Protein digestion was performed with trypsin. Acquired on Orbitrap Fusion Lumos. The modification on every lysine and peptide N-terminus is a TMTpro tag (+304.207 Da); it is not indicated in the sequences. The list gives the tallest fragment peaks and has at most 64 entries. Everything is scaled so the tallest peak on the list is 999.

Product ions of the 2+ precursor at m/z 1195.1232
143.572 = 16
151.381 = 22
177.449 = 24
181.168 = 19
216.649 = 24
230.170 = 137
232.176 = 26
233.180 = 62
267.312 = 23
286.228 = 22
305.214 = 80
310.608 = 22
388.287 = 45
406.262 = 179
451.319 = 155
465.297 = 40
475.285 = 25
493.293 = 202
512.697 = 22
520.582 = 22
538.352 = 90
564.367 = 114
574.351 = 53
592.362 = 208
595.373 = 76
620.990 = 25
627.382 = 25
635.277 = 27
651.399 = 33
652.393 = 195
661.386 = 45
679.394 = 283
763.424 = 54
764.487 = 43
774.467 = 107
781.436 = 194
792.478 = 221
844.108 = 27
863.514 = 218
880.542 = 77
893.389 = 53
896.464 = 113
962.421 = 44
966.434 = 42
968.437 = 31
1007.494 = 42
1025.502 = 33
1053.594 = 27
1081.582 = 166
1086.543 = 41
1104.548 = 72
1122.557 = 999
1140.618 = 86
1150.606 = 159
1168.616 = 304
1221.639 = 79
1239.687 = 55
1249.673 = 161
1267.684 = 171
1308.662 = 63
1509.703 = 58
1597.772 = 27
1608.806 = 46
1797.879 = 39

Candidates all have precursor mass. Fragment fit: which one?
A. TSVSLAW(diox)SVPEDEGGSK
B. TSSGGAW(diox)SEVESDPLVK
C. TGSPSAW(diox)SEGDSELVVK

The answer is A. Counting the matched b and y ions gives 21 for A, 3 for B and 2 for C.

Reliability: very likely, 90%
Fragment assignments: {"y1": 451.319, "y2": 538.352, "y3": 595.373, "y4": 652.393, "y5": 781.436, "y6": 896.464, "y7": 1025.502, "y8": 1122.557, "y10": 1308.662, "y12": 1597.772, "y14": 1797.879, "b1": 406.262, "b2": 493.293, "b3": 592.362, "b4": 679.394, "b5": 792.478, "b6": 863.514, "b7": 1081.582, "b8": 1168.616, "b9": 1267.684, "b12": 1608.806, "y5-H2O": 763.424, "y7-H2O": 1007.494, "y8-H2O": 1104.548, "y11-NH3": 1509.703, "b2-H2O": 475.285, "b3-H2O": 574.351, "b4-H2O": 661.386, "b5-H2O": 774.467, "b8-H2O": 1150.606, "b9-H2O": 1249.673, "a2": 465.297, "a3": 564.367, "a4": 651.399, "a5": 764.487, "a7": 1053.594, "a8": 1140.618, "a9": 1239.687, "whole tag": 305.214}